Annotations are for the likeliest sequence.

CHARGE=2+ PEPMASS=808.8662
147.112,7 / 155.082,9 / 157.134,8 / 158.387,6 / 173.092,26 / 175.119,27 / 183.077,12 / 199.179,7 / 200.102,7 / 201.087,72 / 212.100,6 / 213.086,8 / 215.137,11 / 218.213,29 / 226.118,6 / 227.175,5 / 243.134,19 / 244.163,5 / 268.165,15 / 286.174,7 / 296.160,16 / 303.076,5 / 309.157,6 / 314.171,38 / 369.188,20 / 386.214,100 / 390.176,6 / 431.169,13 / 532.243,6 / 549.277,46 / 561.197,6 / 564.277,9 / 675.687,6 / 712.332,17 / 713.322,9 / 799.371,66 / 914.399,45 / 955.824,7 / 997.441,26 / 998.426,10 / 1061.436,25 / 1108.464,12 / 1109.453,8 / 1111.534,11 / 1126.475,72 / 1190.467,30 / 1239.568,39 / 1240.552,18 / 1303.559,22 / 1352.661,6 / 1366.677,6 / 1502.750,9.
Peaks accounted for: y1 +R (175.119); y3 +PN (386.214); y4 +Y (549.277); y6 +SY (799.371); y7 +D (914.399); y8 +M(ox) (1061.436); y9 +E (1190.467); y10 +L (1303.559); b2 +EA (201.087); b3 +I (314.171); y3-17 (369.188); y8-64 (997.441); y9-64 (1126.475); y10-64 (1239.568); b2-18 (183.077); b3-18 (296.160); a2 (173.092); a3 (286.174); int(IL-28) (199.179); int(LE-28) (215.137); int(IL) (227.175); int(LE) (243.134)
Top hit: EAILEM(ox)DSYYPNR - very strong
Molecular formula: C70H105N17O25S | Theoretical neutral mass: 1615.7188 Da | Mass error: -0.6 ppm | Explained intensity: 73% | Bonds covered: 9 of 12 | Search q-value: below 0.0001 | Measured neutral mass: 1615.718 Da | Stretches of unproven order: E1-A2, S8-Y9, P11-N12

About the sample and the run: The biological material was derived from Homo sapiens. Sample details: material: cells; extract: streptavidin pull-down of biotinylated proteins. Protease: trypsin. Acquired on Q Exactive HF. These are deconvoluted peaks, so an ion of higher charge, the precursor included, can appear at its 1+ m/z.